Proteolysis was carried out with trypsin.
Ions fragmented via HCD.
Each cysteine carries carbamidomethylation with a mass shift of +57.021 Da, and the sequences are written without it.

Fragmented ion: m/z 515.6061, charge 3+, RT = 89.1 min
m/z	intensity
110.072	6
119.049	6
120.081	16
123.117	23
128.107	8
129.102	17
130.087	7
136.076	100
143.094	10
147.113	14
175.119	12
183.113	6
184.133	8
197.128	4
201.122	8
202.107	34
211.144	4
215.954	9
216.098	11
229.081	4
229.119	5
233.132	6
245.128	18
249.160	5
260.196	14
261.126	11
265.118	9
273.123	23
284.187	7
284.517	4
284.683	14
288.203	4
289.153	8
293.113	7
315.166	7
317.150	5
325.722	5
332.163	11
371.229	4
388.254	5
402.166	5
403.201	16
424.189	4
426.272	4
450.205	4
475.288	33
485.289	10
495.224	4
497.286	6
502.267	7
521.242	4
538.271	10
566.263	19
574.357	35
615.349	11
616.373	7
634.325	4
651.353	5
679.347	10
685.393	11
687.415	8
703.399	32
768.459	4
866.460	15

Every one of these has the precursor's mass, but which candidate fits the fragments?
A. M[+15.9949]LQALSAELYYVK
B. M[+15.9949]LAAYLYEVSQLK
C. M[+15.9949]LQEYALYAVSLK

B: M[+15.9949]LAAYLYEVSQLK. In terms of matched b and y ions, the counts are 3 for A, 12 for B and 3 for C.

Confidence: 99%
Annotation: 136.08 = Imm-Y, 574.36 = y5, 475.29 = y4, 703.40 = y6, 566.26 = b5, 129.10 = y1-H2O, 403.20 = b4, 866.46 = y7, 260.20 = y2, 147.11 = y1, 261.13 = b2, 216.10 = SQ internal, 685.39 = y6-H2O, 332.16 = b3, 615.35 = b6-CH4SO, 538.27 = a5, 679.35 = b6, 265.12 = YE-CO internal, 201.12 = EV-CO internal, 502.27 = b5-CH4SO, 130.09 = y1-NH3, 293.11 = YE internal, 315.17 = VSQ internal, 233.13 = a2, 388.25 = y3, 651.35 = a6, 229.12 = EV internal, 197.13 = b2-CH4SO, 634.33 = y11-NH3++, 371.23 = y3-NH3